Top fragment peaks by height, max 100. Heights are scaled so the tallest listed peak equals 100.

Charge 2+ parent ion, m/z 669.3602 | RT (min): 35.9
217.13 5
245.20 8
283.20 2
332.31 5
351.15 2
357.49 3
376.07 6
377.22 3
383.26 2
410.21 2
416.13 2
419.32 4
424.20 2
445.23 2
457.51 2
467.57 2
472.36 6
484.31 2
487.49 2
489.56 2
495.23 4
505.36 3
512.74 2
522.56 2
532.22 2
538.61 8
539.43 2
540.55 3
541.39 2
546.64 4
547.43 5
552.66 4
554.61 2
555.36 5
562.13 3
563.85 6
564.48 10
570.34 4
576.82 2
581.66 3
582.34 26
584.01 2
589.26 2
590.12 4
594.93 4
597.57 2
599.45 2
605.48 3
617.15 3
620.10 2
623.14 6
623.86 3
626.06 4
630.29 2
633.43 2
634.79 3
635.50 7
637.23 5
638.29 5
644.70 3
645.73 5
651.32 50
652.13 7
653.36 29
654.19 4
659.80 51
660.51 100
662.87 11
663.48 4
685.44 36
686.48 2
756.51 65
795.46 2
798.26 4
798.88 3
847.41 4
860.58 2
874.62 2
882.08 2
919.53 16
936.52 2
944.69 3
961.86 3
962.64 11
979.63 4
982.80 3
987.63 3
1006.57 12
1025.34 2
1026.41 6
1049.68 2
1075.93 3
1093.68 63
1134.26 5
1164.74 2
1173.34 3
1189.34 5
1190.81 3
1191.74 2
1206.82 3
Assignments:
y7	685.44
y8	756.51
y9	919.53
y10	1006.57
y11	1093.68
y12	1206.82
b2	245.20
b3	332.31
b4	419.32
b5	582.34
b6	653.36
b9	962.64
b10	1049.68
y5-NH3	472.36
y11-H2O++	538.61
b5-H2O	564.48
a2	217.13
precursor-H2O++	660.51
b6 iso1	654.19
y7 iso1	686.48
Likeliest peptide: MLSSYAPVISAAK (0.99)
Modifications: none
Cleavages seen: 8 of 12
Specificity: one end was not made by the enzyme

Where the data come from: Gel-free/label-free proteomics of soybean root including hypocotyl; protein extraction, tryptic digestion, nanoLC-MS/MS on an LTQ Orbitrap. Recorded for this sample: organism: Glycine max. For digestion, trypsin was used. Instrument used: LTQ Orbitrap. MS2 resolution: low (0.5 m/z tolerance).